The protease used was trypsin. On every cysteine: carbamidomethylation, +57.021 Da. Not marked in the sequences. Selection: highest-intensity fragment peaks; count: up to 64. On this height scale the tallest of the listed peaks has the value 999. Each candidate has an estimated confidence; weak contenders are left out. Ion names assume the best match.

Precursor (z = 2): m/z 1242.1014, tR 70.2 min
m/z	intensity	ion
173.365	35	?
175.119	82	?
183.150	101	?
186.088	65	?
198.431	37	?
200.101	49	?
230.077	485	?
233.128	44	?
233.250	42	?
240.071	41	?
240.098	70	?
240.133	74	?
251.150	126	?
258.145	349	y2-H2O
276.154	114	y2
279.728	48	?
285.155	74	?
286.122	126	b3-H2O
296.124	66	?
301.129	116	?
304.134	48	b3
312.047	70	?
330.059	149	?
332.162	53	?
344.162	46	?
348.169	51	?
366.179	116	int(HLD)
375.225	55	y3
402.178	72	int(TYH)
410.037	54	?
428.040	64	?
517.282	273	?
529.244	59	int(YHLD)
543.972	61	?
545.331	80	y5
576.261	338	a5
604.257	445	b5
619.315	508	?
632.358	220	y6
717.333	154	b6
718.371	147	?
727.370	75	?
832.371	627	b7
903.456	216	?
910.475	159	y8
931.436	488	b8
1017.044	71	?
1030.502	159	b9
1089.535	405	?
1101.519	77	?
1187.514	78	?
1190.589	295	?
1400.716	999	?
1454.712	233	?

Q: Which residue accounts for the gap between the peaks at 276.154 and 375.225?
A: They sit 99.071 apart, and that matches valine (V) (residue mass 99.068).

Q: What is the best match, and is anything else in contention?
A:
1) AMTYHLDVVSAEQQMFSGLVEK, firm

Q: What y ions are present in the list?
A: y2, y3, y5, y6 and y8.

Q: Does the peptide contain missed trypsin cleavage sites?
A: No, none.

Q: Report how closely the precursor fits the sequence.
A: Compared with the calculated m/z (1242.1009), the error amounts to +0.4 ppm.